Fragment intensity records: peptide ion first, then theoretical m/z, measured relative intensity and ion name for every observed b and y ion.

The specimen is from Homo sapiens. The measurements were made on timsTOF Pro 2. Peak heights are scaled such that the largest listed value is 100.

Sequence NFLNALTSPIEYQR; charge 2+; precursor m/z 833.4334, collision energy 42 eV
262.1186 100 b2
466.2408 79 y3
595.2834 58 y4
673.3668 25 b6
805.4203 7 y6
892.4523 41 y7
993.5000 78 y8
1106.5841 67 y9
1177.6212 25 y10
1291.6641 51 y11
1404.7482 37 y12

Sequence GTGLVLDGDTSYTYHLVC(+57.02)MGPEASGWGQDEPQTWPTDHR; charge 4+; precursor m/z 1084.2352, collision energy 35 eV
329.1819 81 b4
428.2504 65 b5
625.3052 41 y5
656.3614 63 b7
929.4575 22 b10
1070.9875 100 b20 2+
1097.4829 70 y19 2+
1125.9935 90 y20 2+
1137.5436 36 y9
1266.5862 6 y10

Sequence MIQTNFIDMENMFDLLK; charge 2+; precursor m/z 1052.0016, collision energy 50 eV
373.1904 100 b3
474.2381 87 b4
488.3079 36 y4
635.3763 88 y5
735.3494 91 b6
1009.5023 51 y8
1368.6538 94 y11
1515.7222 44 y12

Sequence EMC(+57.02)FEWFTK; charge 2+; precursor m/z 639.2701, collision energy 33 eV
395.2289 78 y3
421.1210 82 b3
581.3082 47 y4
710.3508 100 y5
857.4192 100 y6
1017.4499 89 y7
1148.4904 78 y8

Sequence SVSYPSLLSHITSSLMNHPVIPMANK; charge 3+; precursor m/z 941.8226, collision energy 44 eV
274.1397 64 b3
463.2333 41 y4
503.7787 100 y9 2+
560.2861 49 y5
673.3702 47 y6
772.4386 20 y7
820.4184 45 y15 2+
869.4913 50 y8
934.4880 33 b9
945.4899 50 y17 2+
989.0059 43 y18 2+
1006.5502 37 y9
1045.5479 34 y19 2+
1120.5931 28 y10
1132.5908 38 b21 2+
1145.6060 40 y21 2+
1194.1323 48 y22 2+
1246.6375 64 b23 2+
1251.6337 46 y11
1319.1801 55 y24 2+
1639.8295 52 y15

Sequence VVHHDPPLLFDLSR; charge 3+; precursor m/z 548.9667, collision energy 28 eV
343.1745 76 b6 2+
375.2350 45 y3
448.2429 99 b8 2+
473.2619 28 b4
490.2620 100 y4
529.3057 74 y9 2+
588.2889 69 b5
637.3304 74 y5
655.3486 36 y11 2+
685.3416 69 b6
750.4145 56 y6
863.4985 62 y7
895.4785 46 b8
960.5513 58 y8
1008.5625 37 b9
1057.6040 75 y9
1172.6310 29 y10

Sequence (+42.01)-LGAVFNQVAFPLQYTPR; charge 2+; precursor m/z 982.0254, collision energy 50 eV
272.1717 31 y2
373.2194 58 y3
536.2827 43 y4
644.3402 16 b6
664.3413 46 y5
772.3988 25 b7
777.4254 18 y6
871.4672 41 b8
874.4781 100 y7
942.5043 26 b9
1021.5466 59 y8
1089.5728 16 b10
1092.5836 48 y9
1191.6521 33 y10
1319.7107 3 y11
1433.7535 21 y12
1580.8220 20 y13

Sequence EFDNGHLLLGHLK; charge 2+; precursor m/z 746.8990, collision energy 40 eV
397.2558 44 y3
454.2773 77 y4
567.3613 35 y5
680.4454 47 y6
700.2686 47 b6
793.5294 62 y7
813.3526 100 b7
926.4366 27 b8
930.5883 8 y8
987.6098 33 y9
1039.5208 12 b9
1096.5422 18 b10

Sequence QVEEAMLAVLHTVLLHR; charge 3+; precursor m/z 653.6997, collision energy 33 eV
544.3404 37 y9 2+
636.4009 60 y11 2+
637.4144 100 y5
701.9212 57 y12 2+
737.4398 60 y13 2+
738.4621 65 y6
801.9611 76 y14 2+
866.4824 58 y15 2+
875.5210 57 y7
916.0165 79 y16 2+
988.6050 56 y8